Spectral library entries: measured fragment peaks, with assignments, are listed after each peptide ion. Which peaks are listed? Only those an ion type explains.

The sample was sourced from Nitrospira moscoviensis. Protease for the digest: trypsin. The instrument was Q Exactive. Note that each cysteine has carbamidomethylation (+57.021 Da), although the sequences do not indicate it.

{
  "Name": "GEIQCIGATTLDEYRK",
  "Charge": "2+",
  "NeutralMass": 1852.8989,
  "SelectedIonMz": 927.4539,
  "productMz": [187.07, 242.15, 246.13, 272.16, 274.12, 289.09, 300.15, 303.21, 402.18, 410.20, 428.22, 466.28, 595.32, 713.85, 768.87, 924.48, 1007.50, 1025.51, 1096.56, 1135.58, 1136.57, 1153.58, 1266.67, 1426.71, 1554.74],
  "int": [293, 326, 124, 127, 66, 133, 271, 84, 143, 71, 129, 142, 258, 96, 130, 168, 76, 386, 194, 90, 99, 1000, 380, 402, 99],
  "assignment": ["b2", "internal IQ", "internal CI-28", "a3", "internal CI", "internal QC", "b3", "y2", "internal IQC", "b4-18", "b4", "y3", "y4", "y12^2", "y13-18^2", "y7", "y8-18", "y8", "y9", "y10-18", "y10-17", "y10", "y11", "y12", "y13"]
}
Conf.: 0.99

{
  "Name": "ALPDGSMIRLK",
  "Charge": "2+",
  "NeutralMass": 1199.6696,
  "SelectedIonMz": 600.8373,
  "productMz": [84.08, 86.10, 112.09, 129.10, 157.13, 185.13, 213.09, 270.11, 357.14, 402.74, 451.25, 451.73, 460.25, 499.77, 508.78, 660.42, 747.45, 804.47, 901.48, 902.49, 919.49, 998.53, 1016.55],
  "int": [54, 366, 31, 145, 519, 117, 215, 88, 46, 225, 41, 25, 250, 221, 1000, 121, 95, 351, 94, 96, 755, 37, 249],
  "assignment": ["K-17 immonium", "L/I immonium", "R-17 immonium", "y1-18", "a2", "b2", "internal PD", "internal PDG", "internal PDGS", "y7^2", "y8-18^2", "y8-17^2", "y8^2", "y9-18^2", "y9^2", "y5", "y6", "y7", "y8-18", "y8-18 isotope", "y8", "y9-18", "y9"]
}
Conf.: 0.99

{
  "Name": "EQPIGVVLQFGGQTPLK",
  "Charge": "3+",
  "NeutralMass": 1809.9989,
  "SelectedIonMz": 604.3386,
  "productMz": [129.10, 130.09, 147.11, 240.10, 243.11, 256.16, 258.11, 260.20, 268.16, 339.24, 344.16, 357.25, 367.23, 458.30, 466.30, 479.26, 507.25, 624.33, 643.38, 700.40, 723.40, 847.46, 958.50, 975.52],
  "int": [751, 145, 646, 326, 489, 245, 232, 146, 512, 434, 151, 946, 581, 195, 527, 169, 143, 404, 197, 1000, 424, 1000, 217, 233],
  "assignment": ["y1-18", "y1-17", "y1", "b2-18", "internal GGQ", "internal GVV", "b2", "y2", "internal PIG", "y3-18", "internal GGQT", "y3", "internal PIGV", "y4", "internal PIGVV", "y9-18^2", "b5-18", "b6", "y6", "y7", "b7", "y8", "y9-17", "y9"]
}
Conf.: 0.99

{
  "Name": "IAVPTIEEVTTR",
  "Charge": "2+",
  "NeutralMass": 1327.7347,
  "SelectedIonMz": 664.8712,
  "productMz": [143.12, 157.13, 158.09, 171.11, 175.12, 185.13, 199.11, 605.32, 734.36, 847.44, 948.48, 1045.55],
  "int": [107, 290, 109, 192, 259, 1000, 232, 213, 302, 178, 164, 722],
  "assignment": ["internal AV-28", "a2", "y1-17", "internal AV", "y1", "b2", "internal PT", "y5", "y6", "y7", "y8", "y9"]
}
Conf.: 0.99